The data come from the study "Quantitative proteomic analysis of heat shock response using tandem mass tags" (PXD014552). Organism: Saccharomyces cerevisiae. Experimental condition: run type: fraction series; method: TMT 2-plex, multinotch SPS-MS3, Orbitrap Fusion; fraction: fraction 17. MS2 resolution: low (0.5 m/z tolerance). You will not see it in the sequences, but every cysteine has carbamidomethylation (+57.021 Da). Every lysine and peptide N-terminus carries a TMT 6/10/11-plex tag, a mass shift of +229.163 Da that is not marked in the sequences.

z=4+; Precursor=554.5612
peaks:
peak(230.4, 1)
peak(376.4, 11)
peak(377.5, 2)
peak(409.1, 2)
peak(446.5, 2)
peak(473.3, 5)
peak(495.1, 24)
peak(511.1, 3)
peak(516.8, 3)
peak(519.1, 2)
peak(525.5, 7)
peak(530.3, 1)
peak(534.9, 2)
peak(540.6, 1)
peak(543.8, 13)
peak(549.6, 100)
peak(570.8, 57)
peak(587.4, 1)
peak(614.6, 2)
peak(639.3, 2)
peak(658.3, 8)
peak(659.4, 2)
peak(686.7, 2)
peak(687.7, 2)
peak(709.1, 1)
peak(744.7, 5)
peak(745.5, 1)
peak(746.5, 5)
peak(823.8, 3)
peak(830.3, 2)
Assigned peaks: 549.6 (b11+++); 570.8 (y3); 495.1 (b7++); 543.8 (b11-H2O+++ or b11-NH3+++); 376.4 (y1); 473.3 (y2); 823.8 (b11++); 409.1 (b5++); 614.6 (y7++); 377.5 (y1 isotope)
Possible identities: {"RGNVCGDAKNDPPK": "99%"}
Mods: only the fixed ones; Precursor error: +0.4 ppm; Explained intensity: 80%; Protein match: Elongation factor 1-alpha (TEF1, P02994)